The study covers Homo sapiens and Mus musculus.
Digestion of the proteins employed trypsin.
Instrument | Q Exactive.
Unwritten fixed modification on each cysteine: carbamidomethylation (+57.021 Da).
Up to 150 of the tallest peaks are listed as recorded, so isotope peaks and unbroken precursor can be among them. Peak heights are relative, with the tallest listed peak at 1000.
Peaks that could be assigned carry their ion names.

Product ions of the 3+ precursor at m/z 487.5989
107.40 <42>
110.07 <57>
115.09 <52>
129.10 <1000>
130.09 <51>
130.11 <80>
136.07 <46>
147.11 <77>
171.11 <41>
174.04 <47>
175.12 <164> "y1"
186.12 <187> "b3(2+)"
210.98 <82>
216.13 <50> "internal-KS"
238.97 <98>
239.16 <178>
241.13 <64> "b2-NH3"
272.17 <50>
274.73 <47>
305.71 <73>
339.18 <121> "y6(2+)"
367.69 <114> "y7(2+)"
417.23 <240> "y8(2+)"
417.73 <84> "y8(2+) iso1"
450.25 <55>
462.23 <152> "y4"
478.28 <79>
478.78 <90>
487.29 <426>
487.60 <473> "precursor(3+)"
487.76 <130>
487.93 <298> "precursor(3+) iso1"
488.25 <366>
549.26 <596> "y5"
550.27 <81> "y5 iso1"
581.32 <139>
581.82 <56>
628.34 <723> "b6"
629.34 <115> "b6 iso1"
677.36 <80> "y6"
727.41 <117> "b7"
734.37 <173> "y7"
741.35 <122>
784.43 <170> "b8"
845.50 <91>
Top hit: TRLAADVGKSGTER (prob. 0.99)
Mods: none
Formula: C59H105N21O22
Monoisotopic mass: 1459.7743 Da
Matched intensity: 53%
Bond coverage: 7 of 13
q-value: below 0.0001
Source protein: ADP/ATP translocase 3 (SLC25A6, P12236)